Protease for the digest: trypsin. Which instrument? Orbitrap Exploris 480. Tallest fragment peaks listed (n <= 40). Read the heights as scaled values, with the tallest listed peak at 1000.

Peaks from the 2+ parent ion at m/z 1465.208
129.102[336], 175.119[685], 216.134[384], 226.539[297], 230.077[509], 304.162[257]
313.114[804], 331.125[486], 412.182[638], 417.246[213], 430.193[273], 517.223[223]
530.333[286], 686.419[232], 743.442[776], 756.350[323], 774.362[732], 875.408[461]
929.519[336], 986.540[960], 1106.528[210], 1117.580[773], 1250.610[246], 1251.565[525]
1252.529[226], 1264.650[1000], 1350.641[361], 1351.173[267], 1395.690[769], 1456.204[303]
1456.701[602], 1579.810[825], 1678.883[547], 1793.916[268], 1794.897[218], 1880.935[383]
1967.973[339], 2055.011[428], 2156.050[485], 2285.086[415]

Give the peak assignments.
175.119	y1 +R
304.162	y2 +E
417.246	y3 +I
530.333	y4 +L
686.419	y6 +GV
743.442	y7 +G
929.519	y8 +W
986.540	y9 +G
1117.580	y10 +M
1264.650	y11 +F
1395.690	y12 +M
1579.810	y14 +IA
1678.883	y15 +V
1793.916	y16 +D
1880.935	y17 +S
1967.973	y18 +S
2055.011	y19 +S
2156.050	y20 +T
2285.086	y21 +E
1250.610	y23++ +SK
230.077	b2 +ND
331.125	b3 +T
430.193	b4 +V
517.223	b5 +S
774.362	b7 +KE
875.408	b8 +T
313.114	b3-H2O
412.182	b4-H2O
756.350	b7-H2O
1456.204	parent-H2O++
1456.701	parent-NH3++
216.134	int SK

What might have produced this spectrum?
NDTVSKETSSSDVIAMFMGWGGVLIER
Confidence: secure, 99%

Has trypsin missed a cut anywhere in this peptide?
The enzyme failed to cut after K6, giving a count of 1.

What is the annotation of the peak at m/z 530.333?
m/z 530.333 is labelled y4, which refers to the last 4 residues (LIER), charge 1+.

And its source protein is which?
ABC-type dipeptide transport system, periplasmic component (Ferpe_1837, H9UEE5), residues 46 to 72.